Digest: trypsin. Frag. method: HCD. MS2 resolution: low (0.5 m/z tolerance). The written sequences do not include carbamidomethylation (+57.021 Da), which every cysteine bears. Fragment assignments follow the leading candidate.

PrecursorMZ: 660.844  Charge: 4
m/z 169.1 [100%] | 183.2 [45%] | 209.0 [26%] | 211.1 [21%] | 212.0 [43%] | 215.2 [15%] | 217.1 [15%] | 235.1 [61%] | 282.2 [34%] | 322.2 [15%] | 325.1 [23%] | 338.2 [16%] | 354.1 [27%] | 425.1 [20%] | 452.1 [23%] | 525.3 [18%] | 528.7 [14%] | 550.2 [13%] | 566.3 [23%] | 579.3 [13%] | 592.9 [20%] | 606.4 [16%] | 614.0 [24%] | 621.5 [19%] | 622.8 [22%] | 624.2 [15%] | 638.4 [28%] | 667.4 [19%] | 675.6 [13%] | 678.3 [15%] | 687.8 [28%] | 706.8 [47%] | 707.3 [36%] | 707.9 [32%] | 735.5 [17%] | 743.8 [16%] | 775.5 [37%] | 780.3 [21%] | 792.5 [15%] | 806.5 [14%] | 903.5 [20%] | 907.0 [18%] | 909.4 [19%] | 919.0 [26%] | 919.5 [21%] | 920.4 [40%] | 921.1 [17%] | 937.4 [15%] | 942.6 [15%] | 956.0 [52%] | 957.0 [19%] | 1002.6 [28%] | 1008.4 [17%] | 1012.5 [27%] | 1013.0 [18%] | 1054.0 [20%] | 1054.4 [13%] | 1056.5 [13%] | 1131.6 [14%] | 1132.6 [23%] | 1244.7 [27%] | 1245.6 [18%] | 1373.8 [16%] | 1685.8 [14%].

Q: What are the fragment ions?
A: y2 +TD at 235.1, y20++ at 1131.6, b2 +AP at 169.1, b3 +L at 282.2, b6 +PNL at 606.4, b7 +E at 735.5, b8 +A at 806.5, b9 +L at 919.5, b10 +H at 1056.5, b10++ at 528.7, b11++ +Q at 592.9, b13++ +VE at 706.8, y2-H2O at 217.1, b17-H2O++ at 919.0

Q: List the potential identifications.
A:
  APLPNLEALHQVEIELSEHALTTD [98%]